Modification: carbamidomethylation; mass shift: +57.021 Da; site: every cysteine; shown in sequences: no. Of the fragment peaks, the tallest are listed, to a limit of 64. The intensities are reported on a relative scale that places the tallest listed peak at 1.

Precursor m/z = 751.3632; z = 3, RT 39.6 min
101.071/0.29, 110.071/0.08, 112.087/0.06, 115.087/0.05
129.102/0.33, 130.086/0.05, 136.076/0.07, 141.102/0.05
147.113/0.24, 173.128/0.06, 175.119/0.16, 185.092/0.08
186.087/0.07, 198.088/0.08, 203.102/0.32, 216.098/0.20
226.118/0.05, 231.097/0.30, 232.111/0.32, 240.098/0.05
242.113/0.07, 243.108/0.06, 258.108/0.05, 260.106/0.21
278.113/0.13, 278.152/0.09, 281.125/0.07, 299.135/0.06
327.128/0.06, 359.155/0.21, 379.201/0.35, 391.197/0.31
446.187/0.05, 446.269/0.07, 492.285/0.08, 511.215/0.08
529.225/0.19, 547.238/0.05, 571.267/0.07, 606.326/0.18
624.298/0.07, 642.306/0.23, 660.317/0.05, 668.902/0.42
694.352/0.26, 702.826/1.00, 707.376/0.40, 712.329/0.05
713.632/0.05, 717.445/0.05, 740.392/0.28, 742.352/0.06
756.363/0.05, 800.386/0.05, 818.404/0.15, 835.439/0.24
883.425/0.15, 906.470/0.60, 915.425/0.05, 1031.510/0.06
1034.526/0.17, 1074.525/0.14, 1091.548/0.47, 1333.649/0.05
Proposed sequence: TEQSTIGTTNQGQAQTNLTMK
Estimated probability: 0.99
Modified residues: none | Chemical formula: C90H154N28O37S | Monoisotopic mass: 2251.0750 Da | Precursor error: -3.2 ppm | Matched intensity: 54% | Backbone bonds with an ion: 16 of 20 | Observed mass: 2251.068 Da
Fragment ions:
101.071/0.29 [immonium Q], 110.071/0.08 [unknown], 112.087/0.06 [unknown], 115.087/0.05 [unknown]
129.102/0.33 [y1-H2O], 130.086/0.05 [y1-NH3], 136.076/0.07 [unknown], 141.102/0.05 [unknown]
147.113/0.24 [y1], 173.128/0.06 [unknown], 175.119/0.16 [unknown], 185.092/0.08 [unknown]
186.087/0.07 [internal-QG], 198.088/0.08 [internal-QS-H2O], 203.102/0.32 [a2], 216.098/0.20 [internal-QS]
226.118/0.05 [unknown], 231.097/0.30 [b2], 232.111/0.32 [unknown], 240.098/0.05 [internal-EQ-H2O]
242.113/0.07 [unknown], 243.108/0.06 [internal-NQ], 258.108/0.05 [internal-EQ], 260.106/0.21 [unknown]
278.113/0.13 [unknown], 278.152/0.09 [y2], 281.125/0.07 [unknown], 299.135/0.06 [unknown]
327.128/0.06 [unknown], 359.155/0.21 [b3], 379.201/0.35 [y3], 391.197/0.31 [unknown]
446.187/0.05 [b4], 446.269/0.07 [unknown], 492.285/0.08 [y4], 511.215/0.08 [unknown]
529.225/0.19 [b5-H2O], 547.238/0.05 [b5], 571.267/0.07 [unknown], 606.326/0.18 [y5]
624.298/0.07 [unknown], 642.306/0.23 [b6-H2O], 660.317/0.05 [b6], 668.902/0.42 [unknown]
694.352/0.26 [unknown], 702.826/1.00 [unknown], 707.376/0.40 [y6], 712.329/0.05 [unknown]
713.632/0.05 [unknown], 717.445/0.05 [unknown], 740.392/0.28 [unknown], 742.352/0.06 [unknown]
756.363/0.05 [unknown], 800.386/0.05 [b8-H2O], 818.404/0.15 [unknown], 835.439/0.24 [y7]
883.425/0.15 [unknown], 906.470/0.60 [y8], 915.425/0.05 [unknown], 1031.510/0.06 [unknown]
1034.526/0.17 [y9], 1074.525/0.14 [y10-NH3], 1091.548/0.47 [y10], 1333.649/0.05 [y12]

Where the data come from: Organism of origin: Homo sapiens. Sample conditions: material: bladder tissue; method: LC-MS/MS, Q Exactive HF. Protease: trypsin. The fragmentation method was HCD.